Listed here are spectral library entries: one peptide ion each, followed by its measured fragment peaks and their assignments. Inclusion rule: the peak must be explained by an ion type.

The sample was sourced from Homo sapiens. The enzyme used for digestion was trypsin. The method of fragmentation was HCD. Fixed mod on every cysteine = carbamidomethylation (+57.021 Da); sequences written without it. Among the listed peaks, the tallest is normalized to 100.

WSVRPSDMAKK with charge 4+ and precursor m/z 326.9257
<peaks>
m/z:129.103; y:100; annotation:y(1)-H2O+
m/z:130.087; y:24; annotation:y(1)-NH3+
m/z:147.113; y:34; annotation:y(1)+
m/z:159.092; y:40; annotation:W immonium
m/z:239.148; y:16; annotation:y(4)++
m/z:256.635; y:5; annotation:b(4)-NH3++
m/z:257.197; y:3; annotation:y(2)-H2O+
m/z:275.208; y:9; annotation:y(2)+
m/z:282.110; y:3; annotation:int PSD-H2O
m/z:300.121; y:9; annotation:int PSD
m/z:343.210; y:12; annotation:int SVR
m/z:346.246; y:24; annotation:y(3)+
m/z:373.541; y:6; annotation:y(10)+++
m/z:388.706; y:3; annotation:y(7)++
m/z:406.188; y:10; annotation:b(7)-NH3++
m/z:456.222; y:14; annotation:int RPSD
m/z:466.753; y:12; annotation:y(8)++
m/z:477.288; y:9; annotation:y(4)+
m/z:516.290; y:7; annotation:y(9)++
m/z:529.286; y:2; annotation:b(4)+
m/z:811.379; y:3; annotation:b(7)-NH3+
m/z:828.400; y:11; annotation:b(7)+
</peaks>
P(correct): 99%